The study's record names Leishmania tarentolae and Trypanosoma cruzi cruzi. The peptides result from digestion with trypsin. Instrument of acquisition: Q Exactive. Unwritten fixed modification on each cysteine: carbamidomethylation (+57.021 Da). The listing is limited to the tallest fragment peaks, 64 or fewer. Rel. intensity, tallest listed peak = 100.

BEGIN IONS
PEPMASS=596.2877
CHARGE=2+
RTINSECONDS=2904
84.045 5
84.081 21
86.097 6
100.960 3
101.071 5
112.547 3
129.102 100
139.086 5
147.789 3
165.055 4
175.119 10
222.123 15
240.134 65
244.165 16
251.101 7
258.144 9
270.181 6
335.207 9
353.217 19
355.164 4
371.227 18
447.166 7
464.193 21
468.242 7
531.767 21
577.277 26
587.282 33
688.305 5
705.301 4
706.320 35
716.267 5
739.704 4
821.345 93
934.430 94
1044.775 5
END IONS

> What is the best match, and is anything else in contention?
EKLDEICER (high, 99%)

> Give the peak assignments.
84.045 is Imm-E-H2O, 84.081 is Imm-K-NH3, 86.097 is Imm-L/I, 175.119 is y1, 240.134 is b2-H2O, 258.144 is b2, 353.217 is b3-H2O, 371.227 is b3, 447.166 is y3-NH3, 464.193 is y3, 468.242 is b4-H2O, 531.767 is y8++, 577.277 is y4, 587.282 is prec-H2O++, 688.305 is y5-H2O, 706.320 is y5, 821.345 is y6, 934.430 is y7

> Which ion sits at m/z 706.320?
At m/z 706.320 the ion is y5, which denotes the last 5 residues (EICER), charge 1+.

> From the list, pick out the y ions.
y1, y3, y4, y5, y6, y7 and y8.

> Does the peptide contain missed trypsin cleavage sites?
1 (after K2).